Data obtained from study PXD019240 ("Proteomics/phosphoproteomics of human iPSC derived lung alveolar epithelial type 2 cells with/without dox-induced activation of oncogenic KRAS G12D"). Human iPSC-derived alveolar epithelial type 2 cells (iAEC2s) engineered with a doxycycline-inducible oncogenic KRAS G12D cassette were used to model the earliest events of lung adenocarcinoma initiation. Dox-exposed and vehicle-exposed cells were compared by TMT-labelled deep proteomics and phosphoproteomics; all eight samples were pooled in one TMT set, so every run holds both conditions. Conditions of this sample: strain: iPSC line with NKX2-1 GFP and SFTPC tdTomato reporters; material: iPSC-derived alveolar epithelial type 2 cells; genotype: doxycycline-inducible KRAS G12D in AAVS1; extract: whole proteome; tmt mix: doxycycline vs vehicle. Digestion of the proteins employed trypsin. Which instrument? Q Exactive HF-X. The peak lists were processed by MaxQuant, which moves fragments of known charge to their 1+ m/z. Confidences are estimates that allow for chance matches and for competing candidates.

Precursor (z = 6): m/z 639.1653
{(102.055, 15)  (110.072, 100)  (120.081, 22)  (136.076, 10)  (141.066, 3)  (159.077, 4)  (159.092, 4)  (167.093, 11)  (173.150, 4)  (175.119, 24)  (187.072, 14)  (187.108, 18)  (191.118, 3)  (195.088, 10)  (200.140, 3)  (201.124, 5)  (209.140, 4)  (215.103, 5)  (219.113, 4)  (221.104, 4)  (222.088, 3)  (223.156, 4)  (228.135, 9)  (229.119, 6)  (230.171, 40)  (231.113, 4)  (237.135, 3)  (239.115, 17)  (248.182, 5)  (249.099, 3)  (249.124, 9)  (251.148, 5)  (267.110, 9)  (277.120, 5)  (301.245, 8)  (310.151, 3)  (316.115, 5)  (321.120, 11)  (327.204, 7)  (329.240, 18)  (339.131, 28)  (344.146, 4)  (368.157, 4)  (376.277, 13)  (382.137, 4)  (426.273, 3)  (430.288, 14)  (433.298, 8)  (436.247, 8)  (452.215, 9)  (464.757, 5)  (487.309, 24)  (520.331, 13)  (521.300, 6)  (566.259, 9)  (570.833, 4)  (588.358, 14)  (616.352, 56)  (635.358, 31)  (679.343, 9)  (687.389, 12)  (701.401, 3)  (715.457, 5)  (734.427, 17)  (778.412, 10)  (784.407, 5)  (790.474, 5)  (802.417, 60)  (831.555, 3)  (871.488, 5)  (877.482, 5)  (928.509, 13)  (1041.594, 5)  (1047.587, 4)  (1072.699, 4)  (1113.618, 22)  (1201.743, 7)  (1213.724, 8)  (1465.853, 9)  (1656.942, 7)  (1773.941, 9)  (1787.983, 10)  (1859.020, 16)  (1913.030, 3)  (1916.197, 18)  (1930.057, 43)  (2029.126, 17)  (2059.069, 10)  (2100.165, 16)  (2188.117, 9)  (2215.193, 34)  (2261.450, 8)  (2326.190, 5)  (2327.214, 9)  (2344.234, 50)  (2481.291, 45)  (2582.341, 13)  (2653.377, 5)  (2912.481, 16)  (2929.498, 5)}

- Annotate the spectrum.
    175.119 y1
  1113.618 y7
  1656.942 y10
  1787.983 y11
  1859.020 y12
  1930.057 y13
  2029.126 y14
  2100.165 y15
  2215.193 y16
  2344.234 y17
  2481.291 y18
  2582.341 y19
  2653.377 y20
  2929.498 y22
  329.240 b1
  430.288 b2
  487.309 b3
  616.352 b4
  687.389 b5
  802.417 b6
  1913.030 y13-NH3
  2327.214 y17-NH3
  2912.481 y22-NH3
  784.407 b6-H2O
  301.245 a1
  588.358 a4
  141.066 TG-H2O internal
  159.077 TG internal
  187.072 GE internal
  187.108 DV-CO internal
  191.118 FA-CO internal
  201.124 VE-CO internal
  215.103 DV internal
  219.113 FA internal
  221.104 TH-H2O internal
  229.119 VE internal
  239.115 TH internal
  249.099 HE-H2O internal
  249.124 EF-CO internal
  267.110 HE internal
  277.120 EF internal
  310.151 ATH internal
  316.115 EAD internal
  344.146 DVE internal
  368.157 THE internal
  382.137 HED internal
  102.055 immonium E
  110.072 immonium H
  120.081 immonium F
  230.171 tag ion

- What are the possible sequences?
  (tmt)-VTGEADVEFATHEDAVAAMAK(tmt)DK(tmt)ANMQHR
How sure: almost certain

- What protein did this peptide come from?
  Heterogeneous nuclear ribonucleoprotein H2 (HNRNPH2, P55795), residues 327 to 355.

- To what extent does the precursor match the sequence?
  Theoretical m/z = 639.1655, thus error = -0.4 ppm.

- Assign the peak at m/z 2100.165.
  mz=2100.165; ion=y15; description=the last 15 residues (AVAAMAKDKANMQHR), charge 1+